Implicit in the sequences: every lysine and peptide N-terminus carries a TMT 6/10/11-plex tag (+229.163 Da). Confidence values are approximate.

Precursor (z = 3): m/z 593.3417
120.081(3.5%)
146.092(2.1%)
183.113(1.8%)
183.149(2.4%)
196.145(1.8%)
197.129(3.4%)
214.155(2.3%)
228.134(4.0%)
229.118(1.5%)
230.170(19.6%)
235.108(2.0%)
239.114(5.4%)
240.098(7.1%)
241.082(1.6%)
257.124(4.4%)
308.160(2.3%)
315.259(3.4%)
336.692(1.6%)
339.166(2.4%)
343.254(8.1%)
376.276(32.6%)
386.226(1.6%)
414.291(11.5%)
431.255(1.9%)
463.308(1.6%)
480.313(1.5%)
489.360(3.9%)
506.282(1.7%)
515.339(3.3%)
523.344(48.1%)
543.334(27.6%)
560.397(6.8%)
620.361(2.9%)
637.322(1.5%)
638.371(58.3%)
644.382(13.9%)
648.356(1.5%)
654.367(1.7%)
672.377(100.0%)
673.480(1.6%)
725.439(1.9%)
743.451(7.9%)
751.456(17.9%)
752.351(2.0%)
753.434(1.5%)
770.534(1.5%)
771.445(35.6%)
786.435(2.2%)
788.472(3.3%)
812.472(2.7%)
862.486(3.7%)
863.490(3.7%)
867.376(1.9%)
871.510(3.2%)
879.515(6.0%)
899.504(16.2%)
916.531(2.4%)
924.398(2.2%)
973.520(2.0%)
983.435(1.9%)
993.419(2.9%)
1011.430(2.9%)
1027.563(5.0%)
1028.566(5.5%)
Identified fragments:
ion	m/z
Imm-F	120.081
internal-VQ	228.134
internal-EV	229.118
intact tag	230.170
internal-QQ	257.124
a1	315.259
b1	343.254
y1	376.276
b2	414.291
y5-18^2	431.255
a3	515.339
y2	523.344
b3	543.334
y3-18	620.361
y3	638.371
a4	644.382
b4-18	654.367
b4	672.377
a5	743.451
y4	751.456
b5-18	753.434
b5	771.445
y5-17	862.486
y5-17 isotope	863.490
a6	871.510
y5	879.515
b6	899.504
b7	1027.563
b7 isotope	1028.566
Matches: {"LAEEVQQIDFK": 0.99}
Modified residues: only the fixed ones
Formula: C75[13C]8H134N16[15N]2O24
Explained intensity: 84%
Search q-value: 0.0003
From protein: Serine protease inhibitor 88Ea (Spn88Ea, Q9VFC2)
Observed mass: 1777.003 Da
Order not shown by the fragments: none

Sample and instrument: The sample was taken from Drosophila melanogaster. The sample: run type: fraction series; strain: w1118; material: thorax (skeletal muscle), male; mixed conditions: age 1 week and 8 weeks; fraction: 13. Proteins were cut into peptides with trypsin. Fragmentation: HCD; instrument: Orbitrap Fusion.